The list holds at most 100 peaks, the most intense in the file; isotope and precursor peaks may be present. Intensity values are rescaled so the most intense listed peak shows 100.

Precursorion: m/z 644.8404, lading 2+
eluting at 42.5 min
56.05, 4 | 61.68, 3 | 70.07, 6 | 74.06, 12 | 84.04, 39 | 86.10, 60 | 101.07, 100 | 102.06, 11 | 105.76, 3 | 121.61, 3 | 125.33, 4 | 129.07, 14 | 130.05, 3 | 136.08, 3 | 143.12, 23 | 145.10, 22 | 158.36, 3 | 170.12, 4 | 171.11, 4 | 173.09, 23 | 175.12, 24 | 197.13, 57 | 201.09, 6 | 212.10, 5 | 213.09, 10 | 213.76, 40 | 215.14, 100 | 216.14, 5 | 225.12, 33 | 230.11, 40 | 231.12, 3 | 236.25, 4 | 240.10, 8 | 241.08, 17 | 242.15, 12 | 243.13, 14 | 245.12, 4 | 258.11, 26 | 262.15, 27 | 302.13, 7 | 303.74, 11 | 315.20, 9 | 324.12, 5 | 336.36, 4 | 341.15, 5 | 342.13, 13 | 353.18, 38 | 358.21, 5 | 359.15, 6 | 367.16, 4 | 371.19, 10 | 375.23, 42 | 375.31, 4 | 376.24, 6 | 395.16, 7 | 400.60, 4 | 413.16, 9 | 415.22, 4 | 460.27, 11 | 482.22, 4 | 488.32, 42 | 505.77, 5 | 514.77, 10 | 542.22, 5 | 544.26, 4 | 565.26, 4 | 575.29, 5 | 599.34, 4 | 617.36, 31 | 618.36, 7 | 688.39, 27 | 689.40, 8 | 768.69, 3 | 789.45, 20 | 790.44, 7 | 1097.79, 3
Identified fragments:
- 175.12: y1
- 262.15: y2
- 375.23: y3
- 488.32: y4
- 617.36: y5
- 688.39: y6
- 789.45: y7
- 243.13: b2
- 371.19: b3
- 245.12: y2-NH3
- 358.21: y3-NH3
- 514.77: y9-H2O(2+)
- 225.12: b2-H2O
- 353.18: b3-H2O
- 482.22: b4-H2O
- 102.06: a1
- 215.14: a2
- 145.10: internal TA-CO
- 173.09: internal TA
- 201.09: internal AE
- 230.11: internal QE-CO
- 240.10: internal QE-H2O
- 242.15: internal IQ
- 258.11: internal QE
- 302.13: internal ETA
- 341.15: internal QET-H2O
- 359.15: internal QET
- 415.22: internal TAEI
- 74.06: imm. T
- 84.04: imm. E-H2O
- 86.10: imm. L/I
- 101.07: imm. Q
- 216.14: a2 13C
- 376.24: y3 13C
- 618.36: y5 13C
- 689.40: y6 13C
- 790.44: y7 13C
Hits:
1) EIQETAEILSR (prob. 99%)
Precursor mass error: -0.6 ppm
Matched intensity: 72%
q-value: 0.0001
Species: Fructobacillus tropaeoli
Measured neutral mass: 1287.666 Da
Order not shown by the fragments: E1-I2

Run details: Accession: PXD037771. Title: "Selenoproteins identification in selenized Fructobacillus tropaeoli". The sample was prepared from Fructobacillus tropaeoli. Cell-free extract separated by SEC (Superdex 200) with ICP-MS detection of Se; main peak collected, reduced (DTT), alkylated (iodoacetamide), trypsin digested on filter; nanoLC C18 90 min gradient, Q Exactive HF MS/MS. Experimental condition: strain: CRL 2034; material: cell-free extract; medium: MRSf; time: 24 h growth; extract: size-exclusion chromatography selenium peak fraction, trypsin digest. Proteins were subjected to digestion with trypsin. The mass spectrometer used was Q Exactive HF, with HCD as the fragmentation method.